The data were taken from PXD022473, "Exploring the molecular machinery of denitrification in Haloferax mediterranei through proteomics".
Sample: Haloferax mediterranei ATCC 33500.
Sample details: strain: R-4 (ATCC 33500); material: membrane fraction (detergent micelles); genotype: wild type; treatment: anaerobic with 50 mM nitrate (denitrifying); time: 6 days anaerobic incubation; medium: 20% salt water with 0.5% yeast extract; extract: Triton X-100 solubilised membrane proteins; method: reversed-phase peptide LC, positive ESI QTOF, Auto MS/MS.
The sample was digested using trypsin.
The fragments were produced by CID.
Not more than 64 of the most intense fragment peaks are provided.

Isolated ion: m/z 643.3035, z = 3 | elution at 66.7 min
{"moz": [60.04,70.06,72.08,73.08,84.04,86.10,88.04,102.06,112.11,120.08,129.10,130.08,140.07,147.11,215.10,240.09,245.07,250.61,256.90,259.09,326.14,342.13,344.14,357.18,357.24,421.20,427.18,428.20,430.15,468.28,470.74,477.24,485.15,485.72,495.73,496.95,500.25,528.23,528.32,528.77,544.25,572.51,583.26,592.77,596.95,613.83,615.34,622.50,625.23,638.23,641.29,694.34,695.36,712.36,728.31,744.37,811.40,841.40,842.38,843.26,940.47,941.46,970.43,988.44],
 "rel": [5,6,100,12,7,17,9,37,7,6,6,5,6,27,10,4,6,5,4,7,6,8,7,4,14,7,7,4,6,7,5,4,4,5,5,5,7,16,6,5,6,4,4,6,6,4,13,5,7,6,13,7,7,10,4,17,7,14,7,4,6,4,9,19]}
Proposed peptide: SPDEVIAEVDEEEEPIK
Chance of being right: 0.90
Calculated mass: 1926.8946 Da
Error: -3.1 ppm
Backbone bonds with an ion: 6 of 16
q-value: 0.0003
Source protein: Phosphoesterase (hflC, I3R2N0)
Protein positions: 357-373
Organism: Haloferax mediterranei
What each peak is: 615.34 [y5], 744.37 [y6 +E], 988.44 [y8 +DE], 544.25 [y9^2 +V], 528.23 [b5], 712.36 [b7 +IA], 841.40 [b8 +E], 940.47 [b9 +V], 129.10 [y1-18], 468.28 [y4-18], 970.43 [y8-18], 485.72 [y8-18^2], 694.34 [b7-18], 60.04 [a1], 215.10 [int(VD)], 259.09 [int(EE)], 326.14 [int(DEV-18)], 342.13 [int(PDE)], 344.14 [int(DEV)], 70.06 [imm. P], 72.08 [imm. V], 84.04 [imm. E-18], 86.10 [imm. L/I], 102.06 [imm. E]